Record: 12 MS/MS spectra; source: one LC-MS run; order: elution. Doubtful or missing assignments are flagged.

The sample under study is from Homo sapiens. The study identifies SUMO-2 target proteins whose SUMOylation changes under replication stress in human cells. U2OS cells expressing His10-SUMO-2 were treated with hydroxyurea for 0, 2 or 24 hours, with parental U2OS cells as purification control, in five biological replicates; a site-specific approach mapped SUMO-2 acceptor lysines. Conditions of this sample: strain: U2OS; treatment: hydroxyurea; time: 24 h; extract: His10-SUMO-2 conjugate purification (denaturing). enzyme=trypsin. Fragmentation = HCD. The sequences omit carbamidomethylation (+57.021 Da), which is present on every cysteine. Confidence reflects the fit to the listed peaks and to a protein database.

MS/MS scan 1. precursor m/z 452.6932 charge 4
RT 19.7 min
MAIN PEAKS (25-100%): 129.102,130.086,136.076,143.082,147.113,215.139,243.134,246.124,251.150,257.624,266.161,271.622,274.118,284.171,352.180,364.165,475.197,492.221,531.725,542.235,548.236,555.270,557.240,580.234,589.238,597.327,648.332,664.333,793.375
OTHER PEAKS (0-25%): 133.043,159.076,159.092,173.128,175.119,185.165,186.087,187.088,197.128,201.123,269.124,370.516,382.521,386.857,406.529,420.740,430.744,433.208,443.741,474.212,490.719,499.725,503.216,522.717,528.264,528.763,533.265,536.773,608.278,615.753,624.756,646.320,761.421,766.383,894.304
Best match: SWQGTADGGMM[Oxidation]DRDHK (confidence 0.45) / SWQGTADGGM[Oxidation]MDRDHK (confidence 0.45)
The peaks do not settle the modification site.
Assigned peaks (first sequence): 129.102 y1-H2O | 130.086 y1-NH3 | 147.113 y1 | 159.092 imm(W) | 246.124 a2 | 266.161 y2-H2O | 274.118 b2 | 284.171 y2 | 499.725 y9-CH4SO²⁺ | 503.216 y8²⁺ | 522.717 y9-H2O²⁺ | 531.725 y9²⁺ | 542.235 b5-H2O | 557.240 y10-CH4SO²⁺ | 580.234 y10-H2O²⁺ | 589.238 y10²⁺ | 615.753 y11-H2O²⁺ | 624.756 y11²⁺

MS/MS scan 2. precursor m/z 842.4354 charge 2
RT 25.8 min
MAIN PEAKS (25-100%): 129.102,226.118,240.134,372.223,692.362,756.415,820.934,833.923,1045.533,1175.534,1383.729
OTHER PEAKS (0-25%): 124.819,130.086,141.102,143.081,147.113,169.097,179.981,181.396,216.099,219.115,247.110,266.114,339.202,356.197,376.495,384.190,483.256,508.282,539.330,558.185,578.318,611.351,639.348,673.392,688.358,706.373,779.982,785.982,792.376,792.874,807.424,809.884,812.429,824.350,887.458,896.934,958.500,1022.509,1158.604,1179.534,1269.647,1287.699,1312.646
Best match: [Carbamyl]-EKPQISAAQSTQPQK (confidence 0.99)
Assigned peaks: 129.102 y1-H2O | 130.086 y1-NH3 | 143.081 int(AA) | 147.113 y1 | 216.099 int(QS) | 226.118 int(PQ) | 339.202 int(PQI) | 372.223 y3 | 483.256 y4-NH3 | 611.351 a5 | 639.348 b5 | 688.358 y6 | 692.362 y13²⁺ | 756.415 y14²⁺ | 833.923 parent-NH3²⁺ | 887.458 y8 | 958.500 y9 | 1045.533 y10 | 1158.604 y11 | 1269.647 y12-NH3 | 1312.646 b12 | 1383.729 y13

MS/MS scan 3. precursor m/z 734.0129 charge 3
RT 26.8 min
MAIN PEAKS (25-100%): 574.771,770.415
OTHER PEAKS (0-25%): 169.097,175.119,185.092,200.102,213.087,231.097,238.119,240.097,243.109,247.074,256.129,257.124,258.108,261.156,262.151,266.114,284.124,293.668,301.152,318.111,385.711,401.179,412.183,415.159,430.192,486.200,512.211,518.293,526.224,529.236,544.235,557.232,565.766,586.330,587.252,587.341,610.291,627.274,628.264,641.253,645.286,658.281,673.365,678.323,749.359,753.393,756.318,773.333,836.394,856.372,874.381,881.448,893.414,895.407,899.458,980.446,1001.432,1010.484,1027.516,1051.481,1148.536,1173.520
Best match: ETAQNTQTGNQQEPSPNLSR (confidence 0.99)
Assigned peaks: 175.119 y1 | 185.092 int(PS) | 200.102 int(AQ) | 213.087 b2-H2O | 231.097 b2 | 240.097 int(QE-H2O) | 243.109 int(QN) | 257.124 int(QQ) | 258.108 int(QE) | 262.151 y2 | 284.124 b3-H2O | 293.668 y5²⁺ | 301.152 int(TAQ) | 385.711 y7²⁺ | 401.179 int(QTGN) | 412.183 b4-H2O | 430.192 b4 | 526.224 b5-H2O | 544.235 b5 | 586.330 y5 | 627.274 b6-H2O | 645.286 b6 | 673.365 y6 | 753.393 y7-NH3 | 756.318 b7-NH3 | 770.415 y7 | 856.372 b8-H2O | 874.381 b8 | 881.448 y8-H2O | 899.458 y8 | 1010.484 y9-NH3 | 1027.516 y9 | 1173.520 b11

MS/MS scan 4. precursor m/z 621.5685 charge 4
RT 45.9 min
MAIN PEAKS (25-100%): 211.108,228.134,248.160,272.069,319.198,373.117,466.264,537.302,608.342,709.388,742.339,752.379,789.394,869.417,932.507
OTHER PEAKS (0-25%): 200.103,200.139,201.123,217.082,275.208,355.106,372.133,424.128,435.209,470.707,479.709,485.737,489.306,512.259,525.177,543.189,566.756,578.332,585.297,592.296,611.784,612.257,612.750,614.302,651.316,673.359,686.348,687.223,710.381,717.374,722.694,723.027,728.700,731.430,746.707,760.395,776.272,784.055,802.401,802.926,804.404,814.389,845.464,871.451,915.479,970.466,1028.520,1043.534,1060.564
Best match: VQAQENAHGLSSSLQSNELVDKK selected as M+1 (confidence 0.90)
Assigned peaks: 200.139 a2 | 211.108 b2-NH3 | 228.134 b2 | 275.208 y2 | 489.306 y4 | 728.700 y20³⁺ | 731.430 y6 | 752.379 y21³⁺ | 802.926 y15²⁺ | 845.464 y7 | 871.451 y16²⁺ | 915.479 y8-NH3 | 932.507 y8 | 1028.520 y19²⁺ | 1043.534 y9-NH3 | 1060.564 y9

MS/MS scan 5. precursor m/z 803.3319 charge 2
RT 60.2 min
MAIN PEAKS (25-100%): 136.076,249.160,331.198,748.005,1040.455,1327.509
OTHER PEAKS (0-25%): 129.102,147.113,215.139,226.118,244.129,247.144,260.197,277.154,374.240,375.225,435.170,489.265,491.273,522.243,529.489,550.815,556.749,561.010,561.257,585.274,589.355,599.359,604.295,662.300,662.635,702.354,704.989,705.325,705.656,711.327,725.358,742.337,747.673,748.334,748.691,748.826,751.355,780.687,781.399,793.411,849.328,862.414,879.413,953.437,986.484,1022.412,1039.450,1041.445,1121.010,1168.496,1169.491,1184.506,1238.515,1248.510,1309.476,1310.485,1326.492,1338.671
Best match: YLCECQFDDNLK selected as M+1 (confidence 0.90)
Assigned peaks: 129.102 y1-H2O | 136.076 imm(Y) | 147.113 y1 | 249.160 a2 | 260.197 y2 | 277.154 b2 | 374.240 y3 | 489.265 y4 | 604.295 y5 | 751.355 y6 | 879.413 y7 | 1022.412 y8-NH3 | 1039.450 y8 | 1040.455 y8 isotope | 1168.496 y9 | 1169.491 y9 isotope

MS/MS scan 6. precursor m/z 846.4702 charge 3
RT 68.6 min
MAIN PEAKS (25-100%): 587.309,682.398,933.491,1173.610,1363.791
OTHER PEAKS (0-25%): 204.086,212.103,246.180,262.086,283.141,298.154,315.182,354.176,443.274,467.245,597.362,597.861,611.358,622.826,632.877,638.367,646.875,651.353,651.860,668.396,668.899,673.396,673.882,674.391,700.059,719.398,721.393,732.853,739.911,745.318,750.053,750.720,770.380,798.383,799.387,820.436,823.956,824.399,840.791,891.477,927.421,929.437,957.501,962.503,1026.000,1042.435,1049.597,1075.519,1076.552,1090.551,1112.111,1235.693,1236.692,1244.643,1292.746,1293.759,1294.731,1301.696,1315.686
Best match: KWKPLQGVGNLAAPNAATSSAVEVK selected as M+1 (confidence 0.90)
Assigned peaks: 212.103 int(PN) | 246.180 y2 | 283.141 int(APN) | 298.154 b2-NH3 | 315.182 b2 | 354.176 int(AAPN) | 443.274 b3 | 587.309 y12²⁺ | 611.358 b11²⁺ | 622.826 y13²⁺ | 638.367 b12-NH3²⁺ | 646.875 b12²⁺ | 673.396 b13-H2O²⁺ | 673.882 b13-NH3²⁺ | 682.398 b13²⁺ | 719.398 y7 | 820.436 y8 | 891.477 y9 | 933.491 y20-H2O²⁺ | 962.503 y10 | 1076.552 y11 | 1173.610 y12 | 1244.643 y13 | 1292.746 b12 | 1293.759 b12 isotope | 1315.686 y14 | 1363.791 b13

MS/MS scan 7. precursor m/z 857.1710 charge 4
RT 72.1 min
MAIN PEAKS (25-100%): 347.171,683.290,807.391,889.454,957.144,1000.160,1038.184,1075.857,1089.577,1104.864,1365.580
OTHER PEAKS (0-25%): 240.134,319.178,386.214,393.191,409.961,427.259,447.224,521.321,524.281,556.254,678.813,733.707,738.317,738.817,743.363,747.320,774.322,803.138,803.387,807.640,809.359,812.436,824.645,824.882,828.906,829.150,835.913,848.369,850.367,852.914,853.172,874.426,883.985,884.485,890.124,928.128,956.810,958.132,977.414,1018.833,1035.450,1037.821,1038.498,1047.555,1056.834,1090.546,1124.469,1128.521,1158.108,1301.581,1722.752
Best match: LSGGGGESDGFFHPEGQPQRLPQPPEVGPQPAR (confidence 0.90)
Assigned peaks: 240.134 b3-H2O | 524.281 y10²⁺ | 852.914 parent-NH3⁴⁺ | 883.985 y16²⁺ | 884.485 y16²⁺ isotope | 889.454 y24³⁺ | 956.810 y26³⁺ | 957.144 y26³⁺ isotope | 1018.833 y28³⁺ | 1037.821 y29³⁺ | 1047.555 y10 | 1056.834 y30³⁺ | 1075.857 y31³⁺ | 1089.577 y20²⁺ | 1104.864 y32³⁺ | 1158.108 y21²⁺

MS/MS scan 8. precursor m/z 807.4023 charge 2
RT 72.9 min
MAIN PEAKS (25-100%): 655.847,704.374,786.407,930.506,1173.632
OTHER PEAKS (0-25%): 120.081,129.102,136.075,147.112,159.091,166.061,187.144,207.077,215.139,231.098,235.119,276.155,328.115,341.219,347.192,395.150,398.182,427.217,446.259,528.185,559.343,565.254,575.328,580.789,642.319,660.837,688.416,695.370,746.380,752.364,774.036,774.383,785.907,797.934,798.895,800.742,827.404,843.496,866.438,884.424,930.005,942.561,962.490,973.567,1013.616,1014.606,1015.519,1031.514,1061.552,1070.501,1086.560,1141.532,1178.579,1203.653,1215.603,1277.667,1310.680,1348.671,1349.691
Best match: [Carbamyl]-YPHCAVNGLLVAEK (confidence 0.90)
Assigned peaks: 129.102 y1-H2O | 136.075 imm(Y) | 147.112 y1 | 207.077 b1 | 235.119 int(PH) | 276.155 y2 | 347.192 y3 | 395.150 int(PHC) | 446.259 y4 | 559.343 y5 | 565.254 int(PHCAV) | 655.847 y12²⁺ | 660.837 b12-H2O²⁺ | 695.370 y13-H2O²⁺ | 704.374 y13²⁺ | 798.895 parent-NH3²⁺ | 843.496 y8 | 942.561 y9 | 1173.632 y11 | 1310.680 y12

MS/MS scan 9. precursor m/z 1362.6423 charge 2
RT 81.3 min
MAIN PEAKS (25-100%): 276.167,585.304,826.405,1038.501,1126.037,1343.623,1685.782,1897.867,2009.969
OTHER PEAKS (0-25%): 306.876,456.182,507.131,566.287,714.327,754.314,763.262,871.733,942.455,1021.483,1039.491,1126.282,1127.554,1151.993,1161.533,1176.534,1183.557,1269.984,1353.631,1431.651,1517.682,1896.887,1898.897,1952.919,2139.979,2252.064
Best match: GGPFNPGSGGPLPASSPASFDGPSPPDTR selected as M+1 (confidence 0.90)
Assigned peaks: 276.167 y2 | 456.182 b5-NH3 | 585.304 y5 | 714.327 b8 | 754.314 b9-NH3 | 826.405 y8 | 1021.483 b12-NH3 | 1038.501 b12 | 1126.037 y24²⁺ | 1343.623 y13 | 1353.631 parent-NH3²⁺ | 1517.682 y15 | 1685.782 y17 | 1897.867 b21 | 1952.919 y20 | 2009.969 y21

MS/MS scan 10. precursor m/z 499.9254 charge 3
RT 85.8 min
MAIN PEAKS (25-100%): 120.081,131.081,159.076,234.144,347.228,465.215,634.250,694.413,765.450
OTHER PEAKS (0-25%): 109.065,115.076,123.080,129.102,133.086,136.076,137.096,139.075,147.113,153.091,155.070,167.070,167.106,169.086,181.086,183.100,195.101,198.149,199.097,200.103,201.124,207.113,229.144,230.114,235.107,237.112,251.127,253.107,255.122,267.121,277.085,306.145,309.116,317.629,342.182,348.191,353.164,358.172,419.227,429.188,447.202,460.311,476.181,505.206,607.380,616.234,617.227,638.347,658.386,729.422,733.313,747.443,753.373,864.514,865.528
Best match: SAAQM[Oxidation]EVASFLLSK (confidence 0.99)
Assigned peaks: 120.081 imm(F) | 129.102 y1-H2O | 131.081 a2 | 147.113 y1 | 159.076 b2 | 200.103 int(AQ) | 201.124 int(LS) | 207.113 int(SF-CO) | 230.114 b3 | 234.144 y2 | 235.107 int(SF) | 277.085 int(M[Oxidation]E) | 306.145 int(ASF) | 347.228 y3 | 348.191 int(SFL) | 358.172 b4 | 419.227 int(ASFL) | 460.311 y4 | 476.181 int(AQM[Oxidation]E) | 505.206 b5 | 607.380 y5 | 616.234 b6-H2O | 617.227 b6-NH3 | 634.250 b6 | 694.413 y6 | 733.313 b7 | 747.443 y7-H2O | 765.450 y7 | 864.514 y8

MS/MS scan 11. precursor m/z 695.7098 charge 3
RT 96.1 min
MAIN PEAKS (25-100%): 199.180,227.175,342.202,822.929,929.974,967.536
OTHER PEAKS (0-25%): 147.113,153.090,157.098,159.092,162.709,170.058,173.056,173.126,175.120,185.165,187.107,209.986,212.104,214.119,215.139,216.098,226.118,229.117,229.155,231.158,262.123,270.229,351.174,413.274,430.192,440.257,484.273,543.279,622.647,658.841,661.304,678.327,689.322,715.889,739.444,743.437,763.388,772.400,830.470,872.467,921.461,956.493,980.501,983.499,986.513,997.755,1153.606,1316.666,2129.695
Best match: LIDVTNIYWHSNVIIER (confidence 0.99)
Assigned peaks: 159.092 imm(W) | 175.120 y1 | 199.180 a2 | 214.119 int(NV) | 216.098 int(TN) | 227.175 b2 | 229.117 int(ID) | 342.202 b3 | 430.192 int(DVTN) | 484.273 y8²⁺ | 658.841 y10²⁺ | 743.437 y6 | 763.388 y12-H2O²⁺ | 772.400 y12²⁺ | 822.929 y13²⁺ | 830.470 y7 | 872.467 y14²⁺ | 921.461 y15-NH3²⁺ | 929.974 y15²⁺ | 967.536 y8 | 986.513 y16²⁺ | 1153.606 y9 | 1316.666 y10

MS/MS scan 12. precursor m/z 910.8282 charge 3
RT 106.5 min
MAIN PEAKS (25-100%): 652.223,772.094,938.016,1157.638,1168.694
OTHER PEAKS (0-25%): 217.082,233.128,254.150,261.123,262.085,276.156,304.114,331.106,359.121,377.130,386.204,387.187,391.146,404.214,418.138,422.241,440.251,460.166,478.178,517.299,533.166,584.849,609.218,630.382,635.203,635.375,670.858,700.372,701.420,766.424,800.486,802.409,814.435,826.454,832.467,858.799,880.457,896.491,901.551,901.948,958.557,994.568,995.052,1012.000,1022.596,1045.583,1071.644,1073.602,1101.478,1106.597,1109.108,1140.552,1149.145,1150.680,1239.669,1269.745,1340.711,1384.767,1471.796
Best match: [Carbamyl]-IPYPAGTLPNPLLPHPLHENEVLR (confidence 0.90)
Assigned peaks: 254.150 b2 | 422.241 int(LPNP) | 440.251 int(PAGTL) | 670.858 y11²⁺ | 772.094 y21³⁺ | 826.454 y22³⁺ | 832.467 y14²⁺ | 858.799 y23³⁺ | 938.016 y16²⁺ | 994.568 y17²⁺ | 1073.602 y19²⁺ | 1106.597 y9 | 1109.108 y20²⁺ | 1157.638 y21²⁺ | 1340.711 y11